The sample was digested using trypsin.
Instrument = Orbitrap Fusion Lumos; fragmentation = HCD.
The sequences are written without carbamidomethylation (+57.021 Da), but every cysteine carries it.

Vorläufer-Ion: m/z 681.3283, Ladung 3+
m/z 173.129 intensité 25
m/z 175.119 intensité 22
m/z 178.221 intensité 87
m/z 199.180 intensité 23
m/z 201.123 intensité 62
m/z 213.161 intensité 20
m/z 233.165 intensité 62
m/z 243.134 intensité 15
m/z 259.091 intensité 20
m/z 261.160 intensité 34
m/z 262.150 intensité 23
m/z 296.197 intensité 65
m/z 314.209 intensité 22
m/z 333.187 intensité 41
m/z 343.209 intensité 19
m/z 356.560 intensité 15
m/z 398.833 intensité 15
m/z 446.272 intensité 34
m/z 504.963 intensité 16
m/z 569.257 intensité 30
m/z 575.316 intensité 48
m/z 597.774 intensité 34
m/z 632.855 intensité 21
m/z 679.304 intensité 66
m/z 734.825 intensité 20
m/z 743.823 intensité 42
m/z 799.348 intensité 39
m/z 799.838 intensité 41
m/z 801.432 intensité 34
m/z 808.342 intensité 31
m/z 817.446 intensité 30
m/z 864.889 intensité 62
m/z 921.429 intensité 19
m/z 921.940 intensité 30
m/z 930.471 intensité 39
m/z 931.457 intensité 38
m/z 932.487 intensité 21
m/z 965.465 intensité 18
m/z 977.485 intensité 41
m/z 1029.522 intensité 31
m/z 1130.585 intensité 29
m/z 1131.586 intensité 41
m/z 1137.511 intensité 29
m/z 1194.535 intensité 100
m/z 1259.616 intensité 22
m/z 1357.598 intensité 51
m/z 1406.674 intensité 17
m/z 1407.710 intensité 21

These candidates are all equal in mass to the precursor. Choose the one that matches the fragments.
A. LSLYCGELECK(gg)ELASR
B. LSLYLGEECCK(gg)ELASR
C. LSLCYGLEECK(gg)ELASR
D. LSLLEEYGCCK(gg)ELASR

D, which is LSLLEEYGCCK(gg)ELASR. Match counts for b and y ions: 11 for A, 13 for B, 11 for C and 19 for D.

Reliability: firm
Peak labels:
a2: 173.129
y1: 175.119
b2: 201.123
int. LE: 243.134
int. EE: 259.091
y2: 262.150
b3-18: 296.197
b3: 314.209
y3: 333.187
y4: 446.272
y8^2: 569.257
y5: 575.316
y9^2: 597.774
y10^2: 679.304
y11-18^2: 734.825
y11^2: 743.823
y12-18^2: 799.348
y12-17^2: 799.838
y12^2: 808.342
y6: 817.446
y13^2: 864.889
y14^2: 921.429
y7: 977.485
y8: 1137.511
y9: 1194.535
y10: 1357.598